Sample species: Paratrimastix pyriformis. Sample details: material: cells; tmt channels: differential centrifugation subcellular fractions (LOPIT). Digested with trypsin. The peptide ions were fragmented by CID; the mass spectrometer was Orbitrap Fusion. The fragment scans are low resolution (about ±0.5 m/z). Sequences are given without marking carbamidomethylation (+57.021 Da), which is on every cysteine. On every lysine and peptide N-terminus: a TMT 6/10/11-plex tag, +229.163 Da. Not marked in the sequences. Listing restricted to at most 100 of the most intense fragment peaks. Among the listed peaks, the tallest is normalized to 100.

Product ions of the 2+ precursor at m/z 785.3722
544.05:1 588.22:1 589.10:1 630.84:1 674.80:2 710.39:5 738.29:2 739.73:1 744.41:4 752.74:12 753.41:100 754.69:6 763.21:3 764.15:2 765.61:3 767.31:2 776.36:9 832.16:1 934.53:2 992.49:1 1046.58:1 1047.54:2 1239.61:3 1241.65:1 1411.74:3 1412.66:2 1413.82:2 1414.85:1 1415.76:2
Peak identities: 1239.61 (y11), 934.53 (b6), 1241.65 (b9 +GYS), 710.39 (a4), 776.36 (precursor-H2O^2)
Suggested sequence: TCSCPVGYSGPR (confidence 90%)
Calculated mass: 1568.7278 Da
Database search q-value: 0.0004
Source protein: Uncharacterized protein (PAPYR_10063, A0ABQ8U8G9)
Position in protein: 2409-2420
Precursor neutral mass: 1568.730 Da
Stretches of unproven order: C2-V6, G7-S9, G10-R12